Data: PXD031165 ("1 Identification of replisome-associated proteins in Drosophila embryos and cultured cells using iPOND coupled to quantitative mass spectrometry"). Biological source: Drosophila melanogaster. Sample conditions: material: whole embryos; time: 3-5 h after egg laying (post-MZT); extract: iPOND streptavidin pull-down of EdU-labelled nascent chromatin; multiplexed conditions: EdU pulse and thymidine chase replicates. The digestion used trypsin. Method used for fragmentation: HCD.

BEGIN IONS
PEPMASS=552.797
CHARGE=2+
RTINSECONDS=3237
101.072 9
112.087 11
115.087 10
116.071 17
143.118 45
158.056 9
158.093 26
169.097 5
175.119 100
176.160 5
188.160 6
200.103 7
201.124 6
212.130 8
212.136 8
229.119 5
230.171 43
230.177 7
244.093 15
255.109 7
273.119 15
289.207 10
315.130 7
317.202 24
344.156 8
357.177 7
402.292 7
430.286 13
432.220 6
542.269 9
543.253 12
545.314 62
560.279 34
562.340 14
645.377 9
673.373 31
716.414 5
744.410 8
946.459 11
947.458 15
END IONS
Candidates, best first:
1) (tmt)-SLDQAADR [99%]
PTMs: a TMT 6/10/11-plex tag on the N-terminus
Formula: C42[13C]4H78N13[15N]O17
Matched intensity: 75%
Cleavages seen: 6 of 7
From protein: Zinc finger protein hangover (hang, Q9VXG1)
Position in protein: 999-1006
Taxon: Drosophila melanogaster
Order not fixed by the main ion series: A6-D7
Marked peaks: 175.119 = y1; 545.314 = b3; 230.171 = intact tag; 560.279 = y5; 673.373 = b4; 158.093 = y1-NH3; 317.202 = b1; 244.093 = internal-DQ; 273.119 = y2-NH3; 430.286 = b2; 543.253 = y5-NH3; 112.087 = R-NH3 immonium; 289.207 = a1; 542.269 = y5-H2O; 645.377 = a4; 101.072 = Q immonium; 344.156 = y3-NH3; 744.410 = b5; 402.292 = a2; 357.177 = internal-LDQ; 200.103 = internal-QA; 315.130 = internal-DQA; 432.220 = y4; 201.124 = internal-LD-CO; 716.414 = a5; 229.119 = internal-LD